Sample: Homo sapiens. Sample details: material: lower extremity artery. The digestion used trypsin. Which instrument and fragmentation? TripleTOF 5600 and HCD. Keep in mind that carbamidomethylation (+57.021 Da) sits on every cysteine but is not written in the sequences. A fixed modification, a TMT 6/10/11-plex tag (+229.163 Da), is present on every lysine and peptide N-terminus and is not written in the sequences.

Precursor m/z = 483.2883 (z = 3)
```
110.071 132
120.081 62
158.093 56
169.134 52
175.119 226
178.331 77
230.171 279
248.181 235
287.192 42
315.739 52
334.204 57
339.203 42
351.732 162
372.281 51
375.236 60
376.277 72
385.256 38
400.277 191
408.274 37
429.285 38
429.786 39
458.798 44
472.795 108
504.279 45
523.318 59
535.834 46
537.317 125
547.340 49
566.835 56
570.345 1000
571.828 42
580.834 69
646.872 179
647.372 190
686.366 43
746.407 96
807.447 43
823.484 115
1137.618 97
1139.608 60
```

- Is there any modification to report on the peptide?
  No, none to report.

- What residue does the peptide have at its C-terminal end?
  R, that is, arginine.

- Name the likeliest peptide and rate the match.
  #1 KDLEESIR	99%

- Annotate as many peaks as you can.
  y1-17: 158.093
y1: 175.119
whole tag: 230.171
b2^2: 351.732
y3: 375.236
b3^2: 408.274
b4^2: 472.795
y4: 504.279
b5^2: 537.317
b6-18^2: 571.828
b6^2: 580.834
y6: 746.407

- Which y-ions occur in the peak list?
  y1, y3, y4 and y6.

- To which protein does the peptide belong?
  Nebulin (NEB, P20929), residues 7677 to 7684.

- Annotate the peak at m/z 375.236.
  It is y3 at m/z 375.236: the last 3 residues (SIR), charge 1+.